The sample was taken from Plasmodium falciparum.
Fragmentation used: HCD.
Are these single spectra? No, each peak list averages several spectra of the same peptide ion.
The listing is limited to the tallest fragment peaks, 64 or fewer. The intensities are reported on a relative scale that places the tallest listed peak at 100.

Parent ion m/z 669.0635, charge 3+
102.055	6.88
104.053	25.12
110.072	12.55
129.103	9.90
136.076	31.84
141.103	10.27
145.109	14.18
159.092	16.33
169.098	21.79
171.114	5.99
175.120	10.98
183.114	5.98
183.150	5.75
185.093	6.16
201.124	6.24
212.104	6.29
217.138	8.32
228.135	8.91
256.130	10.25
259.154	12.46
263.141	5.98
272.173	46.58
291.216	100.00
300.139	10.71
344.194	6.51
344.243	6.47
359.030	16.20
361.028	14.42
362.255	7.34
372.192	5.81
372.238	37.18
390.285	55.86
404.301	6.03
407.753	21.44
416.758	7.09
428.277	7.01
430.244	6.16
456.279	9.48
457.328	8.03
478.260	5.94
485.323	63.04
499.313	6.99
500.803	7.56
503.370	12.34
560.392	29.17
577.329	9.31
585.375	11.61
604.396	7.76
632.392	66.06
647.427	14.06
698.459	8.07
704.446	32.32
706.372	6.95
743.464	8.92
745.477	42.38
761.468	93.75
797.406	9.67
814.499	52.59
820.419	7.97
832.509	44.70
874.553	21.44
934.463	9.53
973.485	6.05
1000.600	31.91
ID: [+144.1021]-NIIFLSPAMLGGSGLVK[+144.1021]
Confidence in the match: 0.99
Modifications: an iTRAQ 4-plex tag on the N-terminus and an iTRAQ 4-plex tag on K17 | Formula: C87[13C]6H157N21[15N]2O23S | Theoretical neutral mass: 2004.1685 Da | Share of listed intensity explained: 71% | Cleavages seen: 15 of 16 | Order not fixed by the main ion series: P7-A8
Fragment annotation: 291.216: y1 | 390.285: y2 | 503.370: y3 | 560.392: y4 | 647.427: y5 | 704.446: y6 | 761.468: y7 | 874.553: y8 | 259.154: b1 | 372.238: b2 | 485.323: b3 | 632.392: b4 | 745.477: b5 | 832.509: b6 | 1000.600: b8 | 743.464: y7-H2O | 814.499: b6-H2O | 344.243: a2 | 457.328: a3 | 604.396: a4 | 141.103: internal-PA-CO | 169.098: internal-PA | 171.114: internal-LG | 183.114: internal-LS-H2O | 185.093: internal-SP | 201.124: internal-LS | 228.135: internal-LGG | 256.130: internal-SPA | 300.139: internal-PAM | 104.053: Imm-M | 145.109: intact tag